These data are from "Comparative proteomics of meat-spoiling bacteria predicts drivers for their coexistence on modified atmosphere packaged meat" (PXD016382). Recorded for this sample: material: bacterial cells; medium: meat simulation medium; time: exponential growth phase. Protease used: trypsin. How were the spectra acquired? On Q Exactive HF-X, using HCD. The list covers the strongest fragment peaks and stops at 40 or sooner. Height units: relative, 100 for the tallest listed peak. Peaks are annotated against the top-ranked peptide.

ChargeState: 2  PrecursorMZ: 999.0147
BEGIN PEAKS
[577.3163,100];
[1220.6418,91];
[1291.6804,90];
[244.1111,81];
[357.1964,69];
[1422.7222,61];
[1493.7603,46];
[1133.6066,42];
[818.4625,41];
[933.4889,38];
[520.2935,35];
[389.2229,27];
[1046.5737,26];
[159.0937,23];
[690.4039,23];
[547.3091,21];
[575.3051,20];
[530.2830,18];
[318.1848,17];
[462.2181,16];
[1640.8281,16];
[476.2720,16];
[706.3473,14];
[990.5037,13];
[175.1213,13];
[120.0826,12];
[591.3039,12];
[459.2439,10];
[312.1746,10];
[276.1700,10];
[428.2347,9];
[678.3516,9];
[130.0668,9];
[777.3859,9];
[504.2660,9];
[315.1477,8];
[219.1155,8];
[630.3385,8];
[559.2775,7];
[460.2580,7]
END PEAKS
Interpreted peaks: 175.1213: y1 +R, 276.1700: y2 +T, 520.2935: y4 +PF, 577.3163: y5 +G, 690.4039: y6 +I, 818.4625: y7 +Q, 933.4889: y8 +D, 1046.5737: y9 +L, 1133.6066: y10 +S, 1220.6418: y11 +S, 1291.6804: y12 +A, 1422.7222: y13 +M, 1493.7603: y14 +A, 1640.8281: y15 +F, 244.1111: b2 +WG, 357.1964: b3 +L, 504.2660: b4 +F, 575.3051: b5 +A, 706.3473: b6 +M, 777.3859: b7 +A, 476.2720: a4, 547.3091: a5, 678.3516: a6, 990.5037: precursor-NH3^2+, 219.1155: FA internal, 318.1848: GLF internal, 389.2229: GLFA internal, 120.0826: imm. F, 159.0937: imm. W
Peptide: WGLFAMASSLDQIGPFTR
Assignment confidence: very high
Alternative assignments: none close
Formula: C92H137N23O25S; Precursor mass error: +13.6 ppm; Cleavages seen: 15 of 17; Observed mass: 1996.015 Da